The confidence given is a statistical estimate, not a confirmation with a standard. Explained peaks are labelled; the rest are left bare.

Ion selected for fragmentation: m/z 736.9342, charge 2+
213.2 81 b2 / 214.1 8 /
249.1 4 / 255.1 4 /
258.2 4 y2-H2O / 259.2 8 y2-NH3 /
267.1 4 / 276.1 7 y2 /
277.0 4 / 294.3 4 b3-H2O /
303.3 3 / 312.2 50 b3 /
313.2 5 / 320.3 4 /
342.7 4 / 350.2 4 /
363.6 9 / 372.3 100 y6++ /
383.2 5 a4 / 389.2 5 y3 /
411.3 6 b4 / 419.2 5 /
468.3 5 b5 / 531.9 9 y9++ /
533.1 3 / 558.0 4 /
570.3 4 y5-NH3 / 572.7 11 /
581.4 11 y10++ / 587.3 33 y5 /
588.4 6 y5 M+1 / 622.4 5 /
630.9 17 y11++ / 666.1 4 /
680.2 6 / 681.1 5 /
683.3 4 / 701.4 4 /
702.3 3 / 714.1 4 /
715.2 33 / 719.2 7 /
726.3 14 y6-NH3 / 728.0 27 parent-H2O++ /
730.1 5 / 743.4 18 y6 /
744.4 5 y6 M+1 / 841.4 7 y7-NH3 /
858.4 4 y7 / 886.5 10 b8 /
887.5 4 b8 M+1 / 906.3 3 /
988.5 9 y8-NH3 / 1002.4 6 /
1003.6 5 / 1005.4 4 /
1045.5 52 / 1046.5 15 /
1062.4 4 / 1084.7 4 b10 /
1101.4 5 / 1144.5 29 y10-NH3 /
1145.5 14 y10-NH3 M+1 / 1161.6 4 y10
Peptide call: IVVVGFDRPTITR
Est. probability: 99%
Theoretical neutral mass: 1471.8511 Da
Precursor error: +1.9 ppm
Matched intensity: 67%
Cleavages seen: 9 of 12
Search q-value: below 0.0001
Order not fixed by the main ion series: I1-V2, P9-T10, T12-R13

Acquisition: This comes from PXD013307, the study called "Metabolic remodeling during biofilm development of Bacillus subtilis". Sample source (organism): Bacillus subtilis subsp. subtilis NCIB 3610 = ATCC 6051 = DSM 10. Proteolysis was carried out with trypsin. Precursor fragmentation: HCD. Fragments were measured at unit resolution, so match them within 0.5 m/z.